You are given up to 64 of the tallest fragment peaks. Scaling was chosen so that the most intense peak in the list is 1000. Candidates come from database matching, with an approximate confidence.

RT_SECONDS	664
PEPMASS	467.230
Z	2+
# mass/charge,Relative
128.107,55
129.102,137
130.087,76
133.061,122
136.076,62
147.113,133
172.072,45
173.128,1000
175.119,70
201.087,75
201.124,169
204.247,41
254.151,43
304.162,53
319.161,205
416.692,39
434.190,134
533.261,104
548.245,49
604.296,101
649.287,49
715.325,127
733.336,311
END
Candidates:
1. TVEAVDGDK | near certain, 99%
Modifications: none | Formula: C38H64N10O17 | Calculated monoisotopic mass: 932.4451 Da | Bond coverage: 6 of 8 | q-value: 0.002 | Protein match: Cadherin-related family member 2 (CDHR2, Q9BYE9) | Protein positions: 262-270 | Order not shown by the fragments: T1-V2, G7-D8
Ions assigned: y1-H2O 129.102 | y1-NH3 130.087 | y1 147.113 | a2 173.128 | int(EA) 201.087 | b2 201.124 | y3 319.161 | y4 434.190 | y5 533.261 | y6 604.296 | y7-H2O 715.325 | y7 733.336

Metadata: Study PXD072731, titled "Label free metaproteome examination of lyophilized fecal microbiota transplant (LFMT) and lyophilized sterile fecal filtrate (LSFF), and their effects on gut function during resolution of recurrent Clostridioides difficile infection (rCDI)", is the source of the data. The sample analysed here came from Homo sapiens. The proteins had been digested by trypsin. Instrument: Orbitrap Exploris 480 (fragmentation by HCD).